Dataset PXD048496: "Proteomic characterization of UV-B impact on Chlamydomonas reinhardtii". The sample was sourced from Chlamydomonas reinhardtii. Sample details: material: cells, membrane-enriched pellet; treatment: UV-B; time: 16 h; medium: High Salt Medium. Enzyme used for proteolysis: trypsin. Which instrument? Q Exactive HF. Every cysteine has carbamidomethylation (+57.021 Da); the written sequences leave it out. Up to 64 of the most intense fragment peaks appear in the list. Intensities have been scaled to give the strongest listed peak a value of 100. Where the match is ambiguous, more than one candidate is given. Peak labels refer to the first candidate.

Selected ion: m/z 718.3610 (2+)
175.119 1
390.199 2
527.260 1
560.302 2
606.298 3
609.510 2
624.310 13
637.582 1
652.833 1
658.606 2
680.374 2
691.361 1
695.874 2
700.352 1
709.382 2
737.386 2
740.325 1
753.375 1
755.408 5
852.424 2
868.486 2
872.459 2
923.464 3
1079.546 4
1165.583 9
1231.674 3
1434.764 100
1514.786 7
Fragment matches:
390.199 y3
527.260 y4
606.298 y5-H2O
624.310 y5
737.386 y6
852.424 y7
1079.546 y10
Call: GALDGGLDIPHNEK 90%
Theoretical neutral mass: 1434.7103 Da | Source protein: Large ribosomal subunit protein uL18 C-terminal eukaryotes domain-containing protein (CHLRE_14g621450v5, A8HP55) | Protein positions: 165-178 | Organism: Chlamydomonas reinhardtii | Measured neutral mass: 1434.707 Da | Order not shown by the fragments: G1-D4, G5-L7, N12-K14